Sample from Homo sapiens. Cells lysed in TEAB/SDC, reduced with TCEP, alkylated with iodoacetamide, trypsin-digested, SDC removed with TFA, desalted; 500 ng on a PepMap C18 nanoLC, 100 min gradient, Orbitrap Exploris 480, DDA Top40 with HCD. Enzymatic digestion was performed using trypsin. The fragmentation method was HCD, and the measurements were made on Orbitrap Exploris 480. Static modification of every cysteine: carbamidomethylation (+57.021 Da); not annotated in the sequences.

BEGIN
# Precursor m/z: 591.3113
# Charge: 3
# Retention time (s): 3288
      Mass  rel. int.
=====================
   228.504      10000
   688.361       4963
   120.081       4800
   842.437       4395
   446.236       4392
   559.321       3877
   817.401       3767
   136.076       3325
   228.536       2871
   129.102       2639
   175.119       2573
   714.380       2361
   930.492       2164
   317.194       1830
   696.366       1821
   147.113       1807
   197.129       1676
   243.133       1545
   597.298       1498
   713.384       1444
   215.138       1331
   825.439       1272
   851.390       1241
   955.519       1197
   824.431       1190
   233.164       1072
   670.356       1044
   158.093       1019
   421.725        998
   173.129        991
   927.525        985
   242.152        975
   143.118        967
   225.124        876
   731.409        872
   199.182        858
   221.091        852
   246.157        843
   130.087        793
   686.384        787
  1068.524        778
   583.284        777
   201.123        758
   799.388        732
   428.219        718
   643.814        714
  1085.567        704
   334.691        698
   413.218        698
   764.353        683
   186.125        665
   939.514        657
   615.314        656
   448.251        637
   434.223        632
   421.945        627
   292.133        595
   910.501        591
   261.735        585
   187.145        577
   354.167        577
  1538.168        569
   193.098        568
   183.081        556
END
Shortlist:
* ESLREVQLEELEAAR | 98%
Formula: C74H126N22O28; Calculated mass: 1770.9112 Da; Precursor mass error: +0.5 ppm; Explained intensity: 50%; Backbone bonds with an ion: 10 of 14; Protein match: Galactokinase (GALK1, P51570); Location: 253-267; Species: Homo sapiens; Residues whose order the peaks leave open: E1-E5
Peaks accounted for: 175.119 y1 | 246.157 y2 | 317.194 y3 | 446.236 y4 | 559.321 y5 | 688.361 y6 | 817.401 y7 | 930.492 y8 | 615.314 b5 | 714.380 b6 | 842.437 b7 | 421.725 b7²⁺ | 955.519 b8 | 158.093 y1-NH3 | 670.356 y6-H2O | 799.388 y7-H2O | 597.298 b5-H2O | 696.366 b6-H2O | 824.431 b7-H2O | 686.384 a6 | 927.525 a8 | 173.129 int(SL-CO) | 201.123 int(SL) | 215.138 int(LE-CO) | 225.124 int(LE-H2O) | 242.152 int(QL) | 243.133 int(LE)